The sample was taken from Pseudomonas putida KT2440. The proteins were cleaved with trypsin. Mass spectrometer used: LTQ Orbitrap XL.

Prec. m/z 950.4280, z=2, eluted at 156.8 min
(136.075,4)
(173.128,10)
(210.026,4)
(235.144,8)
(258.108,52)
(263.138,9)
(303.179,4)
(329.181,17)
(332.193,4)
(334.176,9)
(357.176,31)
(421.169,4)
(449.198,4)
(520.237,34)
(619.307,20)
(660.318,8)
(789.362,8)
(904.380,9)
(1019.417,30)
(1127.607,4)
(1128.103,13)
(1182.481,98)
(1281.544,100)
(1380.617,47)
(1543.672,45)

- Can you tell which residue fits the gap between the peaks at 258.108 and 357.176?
  A residue mass of 99.068, that of valine (V), matches the observed gap of 99.068.

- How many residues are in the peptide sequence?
  Number of residues: 18.

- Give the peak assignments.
  303.179 (y3); 660.318 (y7); 789.362 (y8); 904.380 (y9); 1019.417 (y10); 1182.481 (y11); 1281.544 (y12); 1380.617 (y13); 1543.672 (y14); 258.108 (b3); 357.176 (b4); 520.237 (b5); 619.307 (b6); 329.181 (a4); 235.144 (int. VY-CO); 263.138 (int. VY); 334.176 (int. AVY); 136.075 (immonium Y)

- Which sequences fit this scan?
  ADAVYVVYDDEGGGWAGR [firm]